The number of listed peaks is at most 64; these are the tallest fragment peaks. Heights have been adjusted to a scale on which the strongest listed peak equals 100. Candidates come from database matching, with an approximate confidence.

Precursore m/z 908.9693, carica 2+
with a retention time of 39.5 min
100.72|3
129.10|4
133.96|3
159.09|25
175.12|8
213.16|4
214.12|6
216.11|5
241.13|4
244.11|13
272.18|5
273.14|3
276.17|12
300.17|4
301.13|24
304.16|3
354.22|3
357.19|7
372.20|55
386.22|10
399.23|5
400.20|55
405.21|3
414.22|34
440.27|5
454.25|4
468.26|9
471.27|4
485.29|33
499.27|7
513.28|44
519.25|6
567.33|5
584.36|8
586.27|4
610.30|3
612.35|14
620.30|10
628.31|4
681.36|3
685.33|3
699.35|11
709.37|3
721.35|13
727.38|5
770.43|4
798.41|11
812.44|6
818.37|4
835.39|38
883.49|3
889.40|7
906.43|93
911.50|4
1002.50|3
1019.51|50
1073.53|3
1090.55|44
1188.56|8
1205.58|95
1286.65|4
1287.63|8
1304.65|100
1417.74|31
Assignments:
y1: 175.12
y2: 276.17
y3: 405.21
y4: 519.25
y5: 620.30
y6: 721.35
y7: 835.39
y8: 906.43
y9: 1019.51
y10: 1090.55
y11: 1205.58
y12: 1304.65
y13: 1417.74
y13++: 709.37
b3: 214.12
b4: 400.20
b5: 513.28
b6: 612.35
b7: 727.38
b8: 798.41
b9: 911.50
y7-NH3: 818.37
y8-NH3: 889.40
y10-NH3: 1073.53
y11-NH3: 1188.56
y12-NH3: 1287.63
a2: 129.10
a4: 372.20
a5: 485.29
a6: 584.36
a8: 770.43
internal IV: 213.16
internal GW-CO: 216.11
internal GW: 244.11
internal WI-CO: 272.18
internal WI: 300.17
internal GGW: 301.13
internal GWI: 357.19
internal IVDA: 399.23
internal GGWI: 414.22
imm. W: 159.09
Likeliest peptide: VGGWIVDAIANTTNETR
Certainty: secure
PTMs: none
Formula: C78H125N23O27
Precursor error: +6.9 ppm
Share of listed intensity explained: 90%
Backbone bonds with an ion: 14 of 16
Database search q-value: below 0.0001
Protein: Serine hydroxymethyltransferase (glyA, Q72CT0)
Location: 376-392
Taxon: Nitratidesulfovibrio vulgaris
Order not fixed by the main ion series: V1-G3

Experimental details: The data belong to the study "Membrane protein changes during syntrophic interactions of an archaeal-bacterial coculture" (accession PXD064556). Organisms in this study: Nitratidesulfovibrio vulgaris str. Hildenborough and Methanococcus maripaludis S2. The sample: material: whole cells; medium: CCMA medium, anaerobic, 37 °C; time: stationary phase. Digested with trypsin. Data were collected with HCD fragmentation on Orbitrap Exploris 480.